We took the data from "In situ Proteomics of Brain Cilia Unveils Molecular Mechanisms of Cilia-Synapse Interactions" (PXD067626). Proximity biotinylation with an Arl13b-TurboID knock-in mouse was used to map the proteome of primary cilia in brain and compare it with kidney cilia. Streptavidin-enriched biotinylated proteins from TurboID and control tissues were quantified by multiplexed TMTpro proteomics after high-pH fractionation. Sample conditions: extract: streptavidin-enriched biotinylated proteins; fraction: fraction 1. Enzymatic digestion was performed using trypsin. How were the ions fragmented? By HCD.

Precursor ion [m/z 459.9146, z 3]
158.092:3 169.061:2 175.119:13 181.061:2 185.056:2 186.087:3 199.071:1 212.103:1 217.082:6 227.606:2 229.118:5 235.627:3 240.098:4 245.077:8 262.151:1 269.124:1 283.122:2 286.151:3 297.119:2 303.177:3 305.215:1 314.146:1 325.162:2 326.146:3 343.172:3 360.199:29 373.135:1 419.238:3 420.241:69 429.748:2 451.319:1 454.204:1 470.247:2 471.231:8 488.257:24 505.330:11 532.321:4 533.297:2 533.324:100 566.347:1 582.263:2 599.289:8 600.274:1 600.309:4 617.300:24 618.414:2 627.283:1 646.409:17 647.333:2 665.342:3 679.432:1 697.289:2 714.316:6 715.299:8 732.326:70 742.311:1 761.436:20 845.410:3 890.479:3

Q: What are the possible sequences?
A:
  [+304.2071]-DIIDEQGQR (prob. 99%)

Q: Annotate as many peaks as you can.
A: 158.092 [y1-NH3] | 175.119 [y1] | 186.087 [int QG] | 217.082 [int DE-CO] | 229.118 [int ID] | 245.077 [int DE] | 286.151 [y2-NH3] | 303.177 [y2] | 305.215 [intact tag] | 314.146 [int QGQ] | 343.172 [y3-NH3] | 360.199 [y3] | 373.135 [int DEQ] | 420.241 [b1] | 470.247 [y4-H2O] | 471.231 [y4-NH3] | 488.257 [y4] | 505.330 [a2] | 533.324 [b2] | 599.289 [y5-H2O] | 600.274 [y5-NH3] | 617.300 [y5] | 618.414 [a3] | 646.409 [b3] | 714.316 [y6-H2O] | 715.299 [y6-NH3] | 732.326 [y6] | 761.436 [b4] | 845.410 [y7] | 890.479 [b5]

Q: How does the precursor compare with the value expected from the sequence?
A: From the calculated m/z, 459.9146, an error of -0.1 ppm follows.

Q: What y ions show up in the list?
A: y1, y2, y3, y4, y5, y6 and y7.

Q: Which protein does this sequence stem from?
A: Ryanodine receptor 2 (Ryr2, E9Q401), residues 3895 to 3903.

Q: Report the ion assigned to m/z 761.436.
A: At m/z 761.436: b4, corresponding to the first 4 residues (DIID), charge 1+.